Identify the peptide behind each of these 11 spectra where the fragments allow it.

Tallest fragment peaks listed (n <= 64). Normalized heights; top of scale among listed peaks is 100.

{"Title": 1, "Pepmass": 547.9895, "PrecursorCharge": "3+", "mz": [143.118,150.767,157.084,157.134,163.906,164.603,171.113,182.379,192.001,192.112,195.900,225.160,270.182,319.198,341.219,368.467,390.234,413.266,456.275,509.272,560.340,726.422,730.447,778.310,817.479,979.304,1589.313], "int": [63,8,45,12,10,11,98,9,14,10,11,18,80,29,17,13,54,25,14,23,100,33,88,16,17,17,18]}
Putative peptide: GLVAVVTGGASGLGLATAK
Confidence in the match: 90%
Peak annotations: 143.12 is a2; 171.11 is b2; 270.18 is b3; 319.20 is y3; 341.22 is b4; 390.23 is y4; 560.34 is y6; 730.45 is y8; 817.48 is y9

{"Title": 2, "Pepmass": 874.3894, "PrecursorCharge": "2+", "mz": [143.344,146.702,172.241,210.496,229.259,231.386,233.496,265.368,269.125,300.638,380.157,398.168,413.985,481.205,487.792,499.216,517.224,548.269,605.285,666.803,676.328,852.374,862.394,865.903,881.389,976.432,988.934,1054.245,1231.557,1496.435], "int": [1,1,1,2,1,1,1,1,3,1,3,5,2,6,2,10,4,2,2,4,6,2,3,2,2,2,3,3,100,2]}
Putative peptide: AGGTETPSANGEAGGGESAK
Confidence in the match: 90%
Peak annotations: 269.13 is b4-18; 398.17 is b5-18; 499.22 is b6-18; 517.22 is b6; 548.27 is y6; 605.29 is y7; 666.80 is y15^2; 676.33 is y8; 862.39 is y10; 976.43 is y11; 1231.56 is y14

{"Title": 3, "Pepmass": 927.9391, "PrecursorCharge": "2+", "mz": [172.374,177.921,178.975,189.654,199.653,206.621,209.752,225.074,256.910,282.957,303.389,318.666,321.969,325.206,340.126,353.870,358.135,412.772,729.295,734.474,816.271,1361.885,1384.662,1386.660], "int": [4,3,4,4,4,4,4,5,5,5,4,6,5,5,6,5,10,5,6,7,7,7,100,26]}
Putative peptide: ENNIPEEVEASELEPR
Confidence in the match: 60%
Lower-ranked matches: other - 40%
Peak annotations: 340.13 is b3-18; 358.14 is b3; 1384.66 is y12

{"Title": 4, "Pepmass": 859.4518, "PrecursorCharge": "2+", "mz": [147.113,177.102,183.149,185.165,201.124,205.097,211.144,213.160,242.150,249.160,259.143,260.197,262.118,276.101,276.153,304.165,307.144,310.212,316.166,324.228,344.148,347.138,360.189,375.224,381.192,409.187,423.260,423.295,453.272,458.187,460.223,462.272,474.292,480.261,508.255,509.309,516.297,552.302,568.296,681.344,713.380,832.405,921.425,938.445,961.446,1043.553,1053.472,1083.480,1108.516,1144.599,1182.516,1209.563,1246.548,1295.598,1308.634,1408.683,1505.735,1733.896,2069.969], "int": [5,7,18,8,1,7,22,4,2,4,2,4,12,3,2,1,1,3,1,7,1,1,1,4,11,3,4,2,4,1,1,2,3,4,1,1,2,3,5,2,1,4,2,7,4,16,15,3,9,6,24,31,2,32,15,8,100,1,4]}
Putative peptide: VLPLLEDQEEEYLK
Confidence in the match: 99%
Peak annotations: 147.11 is y1; 183.15 is int LP-28; 185.17 is a2; 211.14 is int LP; 213.16 is b2; 260.20 is y2; 310.21 is b3; 324.23 is int LPL; 423.26 is y3; 423.30 is b4; 453.27 is int PLLE; 552.30 is y4; 568.30 is int PLLED; 681.34 is y5; 921.43 is y7-17; 938.45 is y7; 1053.47 is y8; 1182.52 is y9; 1295.60 is y10; 1408.68 is y11; 1505.74 is y12

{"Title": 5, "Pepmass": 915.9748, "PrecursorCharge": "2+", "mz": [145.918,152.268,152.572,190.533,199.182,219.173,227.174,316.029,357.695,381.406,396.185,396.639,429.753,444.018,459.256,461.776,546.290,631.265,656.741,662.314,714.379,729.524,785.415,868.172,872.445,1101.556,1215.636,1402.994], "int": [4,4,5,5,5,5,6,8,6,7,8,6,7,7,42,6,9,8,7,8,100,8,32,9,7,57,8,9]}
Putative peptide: ILDTSSLTQSAPASPTNK
Confidence in the match: 90%
Peak annotations: 199.18 is a2; 227.17 is b2; 459.26 is y4; 546.29 is y5; 714.38 is y7; 785.42 is y8; 872.45 is y9; 1101.56 is y11

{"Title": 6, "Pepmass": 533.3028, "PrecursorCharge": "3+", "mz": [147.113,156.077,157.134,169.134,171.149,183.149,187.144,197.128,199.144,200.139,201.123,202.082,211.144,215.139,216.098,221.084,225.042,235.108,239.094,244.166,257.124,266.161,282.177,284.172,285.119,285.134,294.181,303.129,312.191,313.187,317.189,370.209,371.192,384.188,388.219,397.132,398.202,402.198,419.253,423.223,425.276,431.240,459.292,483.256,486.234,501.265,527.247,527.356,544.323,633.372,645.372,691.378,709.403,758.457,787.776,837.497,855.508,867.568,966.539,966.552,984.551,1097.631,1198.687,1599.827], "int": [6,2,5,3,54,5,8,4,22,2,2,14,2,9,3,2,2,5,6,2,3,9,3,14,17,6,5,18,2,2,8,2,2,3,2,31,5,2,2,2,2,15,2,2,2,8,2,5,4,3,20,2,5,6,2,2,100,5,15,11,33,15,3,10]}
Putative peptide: VVSNTIEPLTLFHK
Confidence in the match: 99%
Peak annotations: 147.11 is y1; 171.15 is a2; 183.15 is int PL-28; 187.14 is int TI-28; 197.13 is int TI-18; 199.14 is b2; 202.08 is int SN; 211.14 is int PL; 215.14 is int TI; 216.10 is int NT; 266.16 is y2-18; 284.17 is y2; 285.12 is int SNT-18; 285.13 is int FH; 294.18 is int PLT-18; 303.13 is int SNT; 312.19 is int PLT; 402.20 is int VSNT; 419.25 is y7-18^2; 425.28 is int PLTL; 431.24 is y3; 483.26 is b5-18; 501.27 is b5; 544.32 is y4; 645.37 is y5; 691.38 is y12-18^2; 709.40 is int PLTLFH; 758.46 is y6; 837.50 is y7-18; 855.51 is y7; 966.54 is y8-18; 984.55 is y8; 1097.63 is y9; 1198.69 is y10

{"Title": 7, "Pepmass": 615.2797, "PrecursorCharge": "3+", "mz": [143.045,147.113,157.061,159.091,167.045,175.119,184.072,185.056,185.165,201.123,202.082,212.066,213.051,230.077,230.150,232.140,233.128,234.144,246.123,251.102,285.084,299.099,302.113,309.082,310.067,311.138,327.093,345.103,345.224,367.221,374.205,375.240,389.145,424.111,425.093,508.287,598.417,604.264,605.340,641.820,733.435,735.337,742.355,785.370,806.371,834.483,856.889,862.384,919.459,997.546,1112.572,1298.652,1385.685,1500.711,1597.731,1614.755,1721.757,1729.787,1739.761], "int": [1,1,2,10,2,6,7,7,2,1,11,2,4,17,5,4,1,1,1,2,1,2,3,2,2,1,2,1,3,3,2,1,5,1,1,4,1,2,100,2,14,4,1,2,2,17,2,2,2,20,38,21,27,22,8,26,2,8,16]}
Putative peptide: NDNDSWDYTKPYLGR
Confidence in the match: 99%
Peak annotations: 159.09 is W immonium; 175.12 is y1; 202.08 is a2; 212.07 is b2-18; 213.05 is b2-17; 230.08 is b2; 230.15 is int TK; 232.14 is y2; 302.11 is int WD; 327.09 is b3-17; 345.10 is int DND; 345.22 is y3; 367.22 is y6^2; 374.21 is int PYL; 389.15 is int DSW; 508.29 is y4; 605.34 is y5; 733.44 is y6; 834.48 is y7; 997.55 is y8; 1112.57 is y9; 1298.65 is y10; 1385.69 is y11; 1500.71 is y12; 1597.73 is y13-17; 1614.76 is y13; 1729.79 is y14

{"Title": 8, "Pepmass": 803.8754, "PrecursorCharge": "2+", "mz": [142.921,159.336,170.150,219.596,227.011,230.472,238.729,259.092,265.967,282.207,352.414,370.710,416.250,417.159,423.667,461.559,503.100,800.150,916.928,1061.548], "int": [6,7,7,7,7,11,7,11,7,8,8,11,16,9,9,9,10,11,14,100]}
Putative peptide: SAEEEPSTSTATPTAK
Confidence in the match: 60%
Lower-ranked matches: other - 40%
Peak annotations: 259.09 is int EE; 416.25 is y4; 417.16 is b4; 1061.55 is y11

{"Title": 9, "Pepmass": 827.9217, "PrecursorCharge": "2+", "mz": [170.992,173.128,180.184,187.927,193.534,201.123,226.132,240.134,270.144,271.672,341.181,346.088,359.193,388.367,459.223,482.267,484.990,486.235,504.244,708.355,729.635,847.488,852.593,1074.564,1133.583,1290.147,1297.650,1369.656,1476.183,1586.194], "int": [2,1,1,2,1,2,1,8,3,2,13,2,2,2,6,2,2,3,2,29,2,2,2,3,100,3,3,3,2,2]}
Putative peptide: ASVTYPNTLPESFTK
Confidence in the match: 90%
Peak annotations: 173.13 is int VT-28; 201.12 is int VT; 240.13 is b3-18; 341.18 is b4-18; 359.19 is b4; 482.27 is y4; 504.24 is b5-18; 708.36 is y6; 1133.58 is y10

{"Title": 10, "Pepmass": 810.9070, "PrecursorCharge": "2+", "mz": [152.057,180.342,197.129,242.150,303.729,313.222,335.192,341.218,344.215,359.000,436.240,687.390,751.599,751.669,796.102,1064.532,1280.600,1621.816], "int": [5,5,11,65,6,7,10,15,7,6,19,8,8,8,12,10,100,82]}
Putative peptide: AAVVSEAQDSQVTSTK
Confidence in the match: 90%
Peak annotations: 242.15 is b3; 313.22 is a4; 335.19 is y3; 341.22 is b4; 436.24 is y4; 1280.60 is y12

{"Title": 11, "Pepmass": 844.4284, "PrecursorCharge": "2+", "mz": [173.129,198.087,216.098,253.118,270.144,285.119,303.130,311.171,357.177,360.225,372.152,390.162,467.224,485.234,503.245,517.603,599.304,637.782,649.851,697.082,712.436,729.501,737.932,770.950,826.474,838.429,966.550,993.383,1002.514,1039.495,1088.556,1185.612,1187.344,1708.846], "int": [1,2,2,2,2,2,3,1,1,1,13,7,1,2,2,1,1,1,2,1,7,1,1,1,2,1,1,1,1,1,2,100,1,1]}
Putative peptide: SSQSLPSDSSPQLQVK
Confidence in the match: 90%
Peak annotations: 198.09 is int SQ-18; 216.10 is int SQ; 285.12 is b3-18; 303.13 is b3; 372.15 is b4-18; 390.16 is b4; 485.23 is b5-18; 503.25 is b5; 649.85 is y12^2; 712.44 is y6; 1088.56 is y10; 1185.61 is y11

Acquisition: Species of origin: Mus musculus. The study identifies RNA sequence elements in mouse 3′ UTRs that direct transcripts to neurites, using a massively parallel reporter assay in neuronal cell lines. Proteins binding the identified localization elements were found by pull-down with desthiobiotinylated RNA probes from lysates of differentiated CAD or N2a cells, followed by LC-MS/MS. Digestion: trypsin. Measured on Q Exactive HF. Fragments with a clear isotope pattern were recalculated as singly charged ions.